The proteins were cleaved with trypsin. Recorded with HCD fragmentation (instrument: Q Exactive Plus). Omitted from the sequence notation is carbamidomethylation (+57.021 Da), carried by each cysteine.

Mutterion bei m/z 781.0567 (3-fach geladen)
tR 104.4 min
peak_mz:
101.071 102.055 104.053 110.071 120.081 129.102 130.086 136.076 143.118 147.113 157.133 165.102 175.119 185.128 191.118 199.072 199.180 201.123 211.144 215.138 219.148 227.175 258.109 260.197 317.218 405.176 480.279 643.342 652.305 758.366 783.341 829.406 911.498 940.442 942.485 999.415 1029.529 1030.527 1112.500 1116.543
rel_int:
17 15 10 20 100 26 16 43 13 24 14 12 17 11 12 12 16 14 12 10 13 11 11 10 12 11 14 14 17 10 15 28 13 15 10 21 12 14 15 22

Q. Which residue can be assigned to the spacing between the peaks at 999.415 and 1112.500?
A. The residue matching the gap of 113.085 is leucine or isoleucine (L/I), residue mass 113.084.

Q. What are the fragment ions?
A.
m/z 101.071: immonium Q
m/z 102.055: immonium E
m/z 104.053: immonium M
m/z 110.071: immonium H
m/z 129.102: y(1)-H2O
m/z 130.086: y(1)-NH3
m/z 136.076: immonium Y
m/z 147.113: y(1)
m/z 157.133: int. IA-CO
m/z 185.128: int. IA
m/z 199.180: int. LI-CO
m/z 201.123: int. IS
m/z 227.175: int. LI
m/z 260.197: y(2)
m/z 317.218: y(3)
m/z 480.279: y(4)
m/z 643.342: y(5)
m/z 652.305: b(6)
m/z 758.366: y(6)
m/z 783.341: b(7)
m/z 829.406: y(7)
m/z 942.485: y(8)
m/z 999.415: b(9)
m/z 1029.529: y(9)
m/z 1030.527: y(9) 13C
m/z 1112.500: b(10)
m/z 1116.543: y(10)

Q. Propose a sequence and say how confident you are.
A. SHEVQAMSELISSIADYYGIK, high, 90%

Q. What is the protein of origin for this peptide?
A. Probable methyltransferase-like protein 25 (METTL25, Q8N6Q8), residues 156 to 176.

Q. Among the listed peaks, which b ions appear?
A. b6, b7, b9 and b10.

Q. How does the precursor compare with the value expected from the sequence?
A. The theoretical m/z is 781.0509, which gives an error of +7.5 ppm.